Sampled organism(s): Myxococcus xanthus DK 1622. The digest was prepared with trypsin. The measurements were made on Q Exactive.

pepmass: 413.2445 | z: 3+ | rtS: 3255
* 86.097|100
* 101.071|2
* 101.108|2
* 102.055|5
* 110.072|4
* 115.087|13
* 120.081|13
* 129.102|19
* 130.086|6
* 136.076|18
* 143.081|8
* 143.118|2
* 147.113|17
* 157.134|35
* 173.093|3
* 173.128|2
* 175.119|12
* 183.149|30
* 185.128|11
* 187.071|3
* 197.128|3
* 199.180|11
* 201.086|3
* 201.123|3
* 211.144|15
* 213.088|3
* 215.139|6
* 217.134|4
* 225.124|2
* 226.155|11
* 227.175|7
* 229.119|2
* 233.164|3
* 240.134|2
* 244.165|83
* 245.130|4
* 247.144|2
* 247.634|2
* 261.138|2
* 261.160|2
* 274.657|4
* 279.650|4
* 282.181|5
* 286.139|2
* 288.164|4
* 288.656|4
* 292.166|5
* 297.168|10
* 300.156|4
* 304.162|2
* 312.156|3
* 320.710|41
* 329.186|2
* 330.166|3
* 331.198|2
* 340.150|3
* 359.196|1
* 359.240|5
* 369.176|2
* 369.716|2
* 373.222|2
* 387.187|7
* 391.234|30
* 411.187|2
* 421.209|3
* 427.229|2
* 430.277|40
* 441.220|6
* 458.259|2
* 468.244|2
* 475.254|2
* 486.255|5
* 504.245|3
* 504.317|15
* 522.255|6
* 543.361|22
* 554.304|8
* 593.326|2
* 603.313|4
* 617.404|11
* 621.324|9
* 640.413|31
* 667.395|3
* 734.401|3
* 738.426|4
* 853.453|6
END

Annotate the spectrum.
- y1, 147.113
- y2, 244.165
- y3, 391.234
- y4, 504.317
- y5, 617.404
- b2, 292.166
- b3, 421.209
- b4, 522.255
- b5, 621.324
- b6, 734.401
- y1-H2O, 129.102
- y1-NH3, 130.086
- y2-H2O, 226.155
- y3-H2O, 373.222
- b4-H2O, 504.245
- b5-H2O, 603.313
- b6-NH3 2+, 359.196
- a5, 593.326
- internal TV-CO, 173.128
- internal LI-CO, 199.180
- internal TV, 201.123
- internal FP-CO, 217.134
- internal LI, 227.175
- internal IF-CO, 233.164
- internal FP, 245.130
- internal IF, 261.160
- internal ETV-H2O, 312.156
- internal ETV, 330.166
- internal KETV, 458.259
- immonium L/I, 86.097
- immonium K, 101.108
- immonium E, 102.055
- immonium F, 120.081
- immonium Y, 136.076

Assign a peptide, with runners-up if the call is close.
YKETVLIFPK
Probability correct: 99%
Apparently also in the isolation window: ALPLALAR [z=2] - y1 175.119, b2 185.128, b3 282.181, y3 359.240, y4 430.277, y5 543.361, y6 640.413